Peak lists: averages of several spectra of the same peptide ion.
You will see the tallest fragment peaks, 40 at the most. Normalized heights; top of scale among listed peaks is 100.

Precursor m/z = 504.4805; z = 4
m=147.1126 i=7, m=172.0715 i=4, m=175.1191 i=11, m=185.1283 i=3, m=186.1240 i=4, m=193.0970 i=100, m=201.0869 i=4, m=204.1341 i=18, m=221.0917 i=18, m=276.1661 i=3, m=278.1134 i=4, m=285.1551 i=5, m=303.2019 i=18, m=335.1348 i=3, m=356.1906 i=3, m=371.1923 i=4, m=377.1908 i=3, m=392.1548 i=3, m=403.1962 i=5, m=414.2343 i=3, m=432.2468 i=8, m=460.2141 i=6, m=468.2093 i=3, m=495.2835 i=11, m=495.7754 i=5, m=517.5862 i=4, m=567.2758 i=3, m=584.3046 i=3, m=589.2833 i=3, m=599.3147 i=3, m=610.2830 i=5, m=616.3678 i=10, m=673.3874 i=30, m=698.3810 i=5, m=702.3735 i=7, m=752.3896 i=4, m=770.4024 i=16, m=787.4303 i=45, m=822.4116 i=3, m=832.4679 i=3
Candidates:
* ADYDADRWQSTRPYDR | 60%
Ions assigned: y(1) = 175.1191, y(12)^3+ = 517.5862, y(14)^3+ = 610.2830

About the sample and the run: The sample originates from Escherichia coli. Precursor fragmentation: HCD.